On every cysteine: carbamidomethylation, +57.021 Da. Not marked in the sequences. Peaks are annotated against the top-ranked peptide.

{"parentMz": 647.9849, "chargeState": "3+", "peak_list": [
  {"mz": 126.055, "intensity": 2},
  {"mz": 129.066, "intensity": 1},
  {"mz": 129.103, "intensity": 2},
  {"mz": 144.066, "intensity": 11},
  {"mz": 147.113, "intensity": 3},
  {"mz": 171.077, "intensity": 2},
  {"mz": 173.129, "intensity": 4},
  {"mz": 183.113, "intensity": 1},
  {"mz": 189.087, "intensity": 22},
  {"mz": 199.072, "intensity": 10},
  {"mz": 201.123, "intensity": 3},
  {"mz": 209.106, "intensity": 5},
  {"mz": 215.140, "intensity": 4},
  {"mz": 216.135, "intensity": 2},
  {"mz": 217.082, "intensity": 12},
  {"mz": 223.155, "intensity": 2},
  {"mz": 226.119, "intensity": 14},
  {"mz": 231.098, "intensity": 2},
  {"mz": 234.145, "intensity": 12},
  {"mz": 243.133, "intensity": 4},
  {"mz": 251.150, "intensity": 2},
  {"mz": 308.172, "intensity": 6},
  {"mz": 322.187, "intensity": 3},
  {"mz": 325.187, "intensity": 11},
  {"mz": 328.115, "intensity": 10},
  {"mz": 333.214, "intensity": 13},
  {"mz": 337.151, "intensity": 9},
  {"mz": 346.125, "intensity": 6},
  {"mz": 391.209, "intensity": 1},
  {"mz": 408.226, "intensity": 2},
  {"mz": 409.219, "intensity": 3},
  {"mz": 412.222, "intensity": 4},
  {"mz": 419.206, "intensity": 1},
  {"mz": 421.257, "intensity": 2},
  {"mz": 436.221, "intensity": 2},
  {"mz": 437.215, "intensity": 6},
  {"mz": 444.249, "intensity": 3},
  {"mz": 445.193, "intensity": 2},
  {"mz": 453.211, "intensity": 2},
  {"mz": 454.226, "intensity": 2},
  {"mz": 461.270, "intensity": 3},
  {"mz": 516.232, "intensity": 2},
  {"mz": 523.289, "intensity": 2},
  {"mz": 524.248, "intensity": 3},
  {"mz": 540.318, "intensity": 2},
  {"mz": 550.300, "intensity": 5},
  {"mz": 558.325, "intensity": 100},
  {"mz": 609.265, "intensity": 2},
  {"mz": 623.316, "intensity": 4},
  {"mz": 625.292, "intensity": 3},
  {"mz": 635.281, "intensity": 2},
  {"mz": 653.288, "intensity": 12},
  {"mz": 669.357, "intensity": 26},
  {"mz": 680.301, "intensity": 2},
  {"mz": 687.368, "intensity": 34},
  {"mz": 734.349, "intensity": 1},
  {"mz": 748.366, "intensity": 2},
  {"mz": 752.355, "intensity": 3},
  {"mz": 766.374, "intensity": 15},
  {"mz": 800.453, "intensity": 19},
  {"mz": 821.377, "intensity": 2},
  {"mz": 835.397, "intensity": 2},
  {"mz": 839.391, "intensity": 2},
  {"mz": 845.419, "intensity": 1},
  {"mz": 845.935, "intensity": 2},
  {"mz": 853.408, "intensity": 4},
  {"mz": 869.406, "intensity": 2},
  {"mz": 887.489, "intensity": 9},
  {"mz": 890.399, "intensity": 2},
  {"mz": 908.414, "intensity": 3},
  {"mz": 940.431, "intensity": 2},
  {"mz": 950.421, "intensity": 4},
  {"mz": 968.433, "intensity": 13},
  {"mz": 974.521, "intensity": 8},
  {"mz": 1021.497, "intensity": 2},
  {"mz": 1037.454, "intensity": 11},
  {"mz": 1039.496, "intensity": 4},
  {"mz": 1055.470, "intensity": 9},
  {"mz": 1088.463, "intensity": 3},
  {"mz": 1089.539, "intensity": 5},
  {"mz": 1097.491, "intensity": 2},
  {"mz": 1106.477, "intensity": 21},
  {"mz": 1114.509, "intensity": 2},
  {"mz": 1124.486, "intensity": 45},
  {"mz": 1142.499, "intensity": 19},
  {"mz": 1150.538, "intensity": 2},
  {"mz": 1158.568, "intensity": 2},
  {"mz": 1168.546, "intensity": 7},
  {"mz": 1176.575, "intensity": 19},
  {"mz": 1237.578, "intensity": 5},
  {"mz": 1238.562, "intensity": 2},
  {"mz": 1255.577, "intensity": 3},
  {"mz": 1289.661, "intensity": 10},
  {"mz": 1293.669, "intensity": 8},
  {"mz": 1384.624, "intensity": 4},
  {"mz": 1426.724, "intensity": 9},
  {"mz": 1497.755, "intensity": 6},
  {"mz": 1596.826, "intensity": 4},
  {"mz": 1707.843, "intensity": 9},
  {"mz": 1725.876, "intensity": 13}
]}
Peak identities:
147.113 → y1+
234.145 → y2+
333.214 → y3+
461.270 → y4+
558.325 → y5+
687.368 → y6+
800.453 → y7+
887.489 → y8+
444.249 → y8++
974.521 → y9+
1089.539 → y10+
1176.575 → y11+
1289.661 → y12+
1426.724 → y13+
1497.755 → y14+
1596.826 → y15+
1725.876 → y16+
217.082 → b2+
346.125 → b3+
445.193 → b4+
516.232 → b5+
653.288 → b6+
766.374 → b7+
853.408 → b8+
968.433 → b9+
1055.470 → b10+
1142.499 → b11+
1255.577 → b12+
1384.624 → b13+
129.103 → y1-H2O+
216.135 → y2-H2O+
540.318 → y5-H2O+
669.357 → y6-H2O+
1158.568 → y11-H2O+
1707.843 → y16-H2O+
199.072 → b2-H2O+
328.115 → b3-H2O+
635.281 → b6-H2O+
748.366 → b7-H2O+
835.397 → b8-H2O+
950.421 → b9-H2O+
1037.454 → b10-H2O+
1124.486 → b11-H2O+
1237.578 → b12-H2O+
189.087 → a2+
625.292 → a6+
1114.509 → a11+
173.129 → int. IS-CO
183.113 → int. IS-H2O
201.123 → int. IS
209.106 → int. AH
215.140 → int. IE-CO
223.155 → int. HI-CO
226.119 → int. PQ
231.098 → int. TE
243.133 → int. IE
251.150 → int. HI
308.172 → int. VAH
322.187 → int. AHI
325.187 → int. PQV
409.219 → int. AHIS
412.222 → int. PQVS
421.257 → int. VAHI
437.215 → int. EVAH
453.211 → int. HISD
Peptide call: DTEVAHISDSSIEPQVSK (high, 99%)
Modifications: none
Chemical formula: C81H132N22O33
Theoretical neutral mass: 1940.9327 Da
Mass error: +0.1 ppm
Explained intensity: 83%
Protein: Nesprin-1-like isoform X1 (LOC113497210, A0A7E5VVT2)
Precursor neutral mass: 1940.933 Da
Order not fixed by the main ion series: D1-T2

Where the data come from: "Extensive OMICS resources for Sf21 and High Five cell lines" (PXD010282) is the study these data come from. The study covers Spodoptera frugiperda and Trichoplusia ni. Experimental condition: strain: High Five; material: cells; extract: tryptic peptides, high pH reversed-phase prefractionated; method: MaxQuant Andromeda peak list, HCD FTMS. The protease here was trypsin. Fragment peaks have been charge-reduced to 1+ wherever their charge could be determined.